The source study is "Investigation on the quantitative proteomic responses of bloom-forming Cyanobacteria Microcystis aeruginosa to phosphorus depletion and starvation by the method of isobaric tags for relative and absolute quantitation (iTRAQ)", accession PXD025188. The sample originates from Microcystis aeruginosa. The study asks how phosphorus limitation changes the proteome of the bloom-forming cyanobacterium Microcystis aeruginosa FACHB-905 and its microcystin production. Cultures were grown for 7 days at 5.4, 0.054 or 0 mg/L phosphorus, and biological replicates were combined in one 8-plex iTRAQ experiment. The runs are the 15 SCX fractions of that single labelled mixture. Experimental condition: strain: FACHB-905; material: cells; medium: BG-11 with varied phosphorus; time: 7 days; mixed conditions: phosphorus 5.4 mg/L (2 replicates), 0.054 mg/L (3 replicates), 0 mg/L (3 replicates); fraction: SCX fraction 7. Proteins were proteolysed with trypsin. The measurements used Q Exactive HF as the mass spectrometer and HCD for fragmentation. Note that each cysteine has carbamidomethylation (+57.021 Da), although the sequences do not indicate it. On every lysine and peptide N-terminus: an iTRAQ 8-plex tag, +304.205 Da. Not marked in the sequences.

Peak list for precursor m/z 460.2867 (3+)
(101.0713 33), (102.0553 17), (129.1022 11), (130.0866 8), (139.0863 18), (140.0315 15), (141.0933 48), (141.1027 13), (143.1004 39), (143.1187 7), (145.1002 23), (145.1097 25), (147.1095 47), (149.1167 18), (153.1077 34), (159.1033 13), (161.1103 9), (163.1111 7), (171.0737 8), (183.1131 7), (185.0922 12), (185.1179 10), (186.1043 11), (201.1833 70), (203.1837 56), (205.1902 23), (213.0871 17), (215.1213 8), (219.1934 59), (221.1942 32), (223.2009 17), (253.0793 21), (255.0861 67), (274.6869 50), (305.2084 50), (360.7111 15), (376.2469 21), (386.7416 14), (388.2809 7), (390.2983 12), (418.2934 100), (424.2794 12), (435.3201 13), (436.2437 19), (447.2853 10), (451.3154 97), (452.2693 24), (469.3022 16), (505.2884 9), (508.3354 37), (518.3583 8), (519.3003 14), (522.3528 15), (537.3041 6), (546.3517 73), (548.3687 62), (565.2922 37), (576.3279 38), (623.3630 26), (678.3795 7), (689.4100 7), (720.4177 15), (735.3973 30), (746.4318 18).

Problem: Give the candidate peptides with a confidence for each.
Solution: LQLPDGK - high

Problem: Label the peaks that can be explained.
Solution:
418.2934,b1
451.3154,y1
546.3517,b2
305.2084,tag ion
508.3354,y2
101.0713,immonium Q
623.3630,y3
360.7111,y4^2+
720.4177,y4
390.2983,a1
518.3583,a2

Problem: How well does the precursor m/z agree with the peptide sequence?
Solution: Error -4.2 ppm vs. calculated m/z 460.2887.